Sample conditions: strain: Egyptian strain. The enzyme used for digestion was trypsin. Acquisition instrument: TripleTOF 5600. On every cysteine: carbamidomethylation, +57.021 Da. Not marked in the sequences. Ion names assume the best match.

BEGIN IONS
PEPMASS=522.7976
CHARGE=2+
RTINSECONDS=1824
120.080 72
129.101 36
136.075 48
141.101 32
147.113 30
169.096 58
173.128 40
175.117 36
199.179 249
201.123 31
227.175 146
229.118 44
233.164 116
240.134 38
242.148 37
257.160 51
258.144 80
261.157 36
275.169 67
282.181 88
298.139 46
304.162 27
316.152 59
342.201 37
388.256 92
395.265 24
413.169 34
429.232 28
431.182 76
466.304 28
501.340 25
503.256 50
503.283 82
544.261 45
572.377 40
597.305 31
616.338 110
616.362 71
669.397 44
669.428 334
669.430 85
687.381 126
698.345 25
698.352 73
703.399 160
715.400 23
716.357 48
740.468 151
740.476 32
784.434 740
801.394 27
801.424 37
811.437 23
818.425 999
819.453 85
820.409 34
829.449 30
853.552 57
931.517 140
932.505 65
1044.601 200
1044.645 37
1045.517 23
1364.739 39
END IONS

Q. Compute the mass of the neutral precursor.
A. By the relation M = (m/z − 1.00728) × 2, M is 1043.581 Da.

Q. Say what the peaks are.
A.
m/z 147.113: y(1)+ +K
m/z 275.169: y(2)+ +Q
m/z 388.256: y(3)+ +L
m/z 503.283: y(4)+ +D
m/z 616.362: y(5)+ +L
m/z 703.399: y(6)+ +S
m/z 818.425: y(7)+ +D
m/z 931.517: y(8)+ +L
m/z 227.175: b(2)+ +LL
m/z 342.201: b(3)+ +D
m/z 429.232: b(4)+ +S
m/z 129.101: y(1)-H2O+
m/z 257.160: y(2)-H2O+
m/z 258.144: y(2)-NH3+
m/z 801.394: y(7)-NH3+
m/z 199.179: a(2)+
m/z 298.139: LDS-H2O internal
m/z 316.152: LDS internal

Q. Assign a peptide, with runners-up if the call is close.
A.
1. LLDSLDLQK | 99%

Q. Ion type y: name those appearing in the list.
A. y1, y2, y3, y4, y5, y6, y7 and y8.

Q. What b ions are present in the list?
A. b2, b3 and b4.

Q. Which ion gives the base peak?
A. Peak at m/z 818.425, assigned y(7)+: the last 7 residues (DSLDLQK), charge 1+.